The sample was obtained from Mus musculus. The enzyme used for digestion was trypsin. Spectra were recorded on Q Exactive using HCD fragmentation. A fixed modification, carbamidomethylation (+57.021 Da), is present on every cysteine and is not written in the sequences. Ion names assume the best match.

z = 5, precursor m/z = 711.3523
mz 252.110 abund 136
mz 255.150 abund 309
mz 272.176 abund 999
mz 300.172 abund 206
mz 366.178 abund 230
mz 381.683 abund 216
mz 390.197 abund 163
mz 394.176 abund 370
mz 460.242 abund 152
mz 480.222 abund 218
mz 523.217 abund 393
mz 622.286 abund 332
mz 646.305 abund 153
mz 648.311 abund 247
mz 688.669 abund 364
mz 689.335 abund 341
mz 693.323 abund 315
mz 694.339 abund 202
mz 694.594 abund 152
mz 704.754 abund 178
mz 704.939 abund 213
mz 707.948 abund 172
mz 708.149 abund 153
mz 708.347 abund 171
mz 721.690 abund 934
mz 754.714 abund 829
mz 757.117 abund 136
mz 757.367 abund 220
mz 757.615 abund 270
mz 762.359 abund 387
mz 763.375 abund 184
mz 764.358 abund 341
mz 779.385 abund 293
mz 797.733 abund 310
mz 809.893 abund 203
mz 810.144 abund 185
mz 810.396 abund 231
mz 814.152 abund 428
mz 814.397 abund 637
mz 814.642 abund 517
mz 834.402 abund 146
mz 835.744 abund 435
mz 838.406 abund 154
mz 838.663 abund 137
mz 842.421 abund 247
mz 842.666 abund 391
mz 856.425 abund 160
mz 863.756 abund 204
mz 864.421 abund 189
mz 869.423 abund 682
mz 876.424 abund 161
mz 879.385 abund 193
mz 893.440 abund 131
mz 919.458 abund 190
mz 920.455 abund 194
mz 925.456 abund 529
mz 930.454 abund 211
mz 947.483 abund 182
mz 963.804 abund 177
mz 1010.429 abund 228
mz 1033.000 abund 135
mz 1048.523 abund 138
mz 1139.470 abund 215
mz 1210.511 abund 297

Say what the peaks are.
[(394.176, "y3"), (523.217, "y4"), (622.286, "y5"), (693.323, "y6"), (764.358, "y7"), (879.385, "y8"), (1010.429, "y9"), (1139.470, "y10"), (1210.511, "y11"), (688.669, "y19 3+"), (721.690, "y20 3+"), (754.714, "y21 3+"), (797.733, "y22 3+"), (835.744, "y23 3+"), (869.423, "y24 3+"), (925.456, "y26 3+"), (300.172, "b2"), (779.385, "b6"), (390.197, "b6 2+"), (947.483, "b8"), (1048.523, "b9"), (646.305, "b11 2+"), (930.454, "b25 3+"), (762.359, "b6-NH3"), (381.683, "b6-NH3 2+"), (272.176, "a2"), (707.948, "precursor-NH3 5+"), (252.110, "HN internal"), (366.178, "DIH internal"), (480.222, "DIHN internal"), (708.149, "precursor-NH3 5+ iso1"), (708.347, "precursor-NH3 5+ iso2")]

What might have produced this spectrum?
WIDIHNPATNEVVGRVPQSTKAEMDAAVESCK 0.99